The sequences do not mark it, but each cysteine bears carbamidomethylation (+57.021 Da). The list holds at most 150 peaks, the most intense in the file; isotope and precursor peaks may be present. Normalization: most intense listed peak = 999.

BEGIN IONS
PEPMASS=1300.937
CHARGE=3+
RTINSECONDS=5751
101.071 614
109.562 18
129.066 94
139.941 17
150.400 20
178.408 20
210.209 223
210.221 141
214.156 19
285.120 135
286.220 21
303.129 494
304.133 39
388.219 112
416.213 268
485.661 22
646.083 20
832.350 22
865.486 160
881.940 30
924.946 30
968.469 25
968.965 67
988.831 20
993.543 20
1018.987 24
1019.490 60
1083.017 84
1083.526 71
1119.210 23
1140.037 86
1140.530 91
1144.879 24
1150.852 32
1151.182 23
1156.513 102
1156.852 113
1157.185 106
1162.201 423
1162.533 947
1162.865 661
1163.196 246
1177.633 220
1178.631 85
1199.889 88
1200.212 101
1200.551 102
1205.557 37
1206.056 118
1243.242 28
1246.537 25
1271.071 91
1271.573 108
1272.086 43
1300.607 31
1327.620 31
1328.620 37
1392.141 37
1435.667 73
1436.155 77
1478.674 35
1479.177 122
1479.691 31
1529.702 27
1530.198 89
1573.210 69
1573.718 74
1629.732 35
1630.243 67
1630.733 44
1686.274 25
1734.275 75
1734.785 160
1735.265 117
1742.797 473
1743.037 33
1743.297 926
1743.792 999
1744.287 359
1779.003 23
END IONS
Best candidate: SSQIPENSTSSQLMMNGATSSFENGHPSQPGPPQLTR with an M+1 precursor (0.80); alternatively SSQIPENSTSSQ(deam)LMMNGATSSFENGHPSQPGPPQLTR (0.10)
A deamidated peptide is hard to tell from a heavier isotope of the unmodified one.
Protein's organism: Homo sapiens; Precursor neutral mass: 3899.789 Da (M+1 peak)
Peak identities (first sequence): 865.486 = y8, 993.543 = y9, 1177.633 = y11, 924.946 = y17(2+), 968.469 = y18(2+), 1018.987 = y19(2+), 1083.017 = y21(2+), 1140.037 = y22(2+), 1205.557 = y23(2+), 1271.071 = y24(2+), 1327.620 = y25(2+), 1478.674 = y28(2+), 1629.732 = y31(2+), 1742.797 = y33(2+), 1199.889 = y34(3+), 303.129 = b3, 416.213 = b4, 1246.537 = b12, 1734.275 = y33-17(2+), 285.120 = b3-18, 388.219 = a4, 129.066 = internal-GA, 101.071 = immonium Q, 304.133 = b3+i, 968.965 = y18(2+)+i, 1019.490 = y19(2+)+i, 1083.526 = y21(2+)+i, 1140.530 = y22(2+)+i, 1178.631 = y11+i, 1206.056 = y23(2+)+i, 1271.573 = y24(2+)+i, 1479.177 = y28(2+)+i, 1479.691 = y28(2+)+2i, 1630.243 = y31(2+)+i, 1630.733 = y31(2+)+2i, 1734.785 = y33-17(2+)+i, 1743.297 = y33(2+)+i, 1743.792 = y33(2+)+2i, 1744.287 = y33(2+)+3i

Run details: Sample organism: Homo sapiens. Sample conditions: strain: U2OS; material: cells; method: Q Exactive HF. The peptides result from digestion with trypsin. Fragmentation: HCD.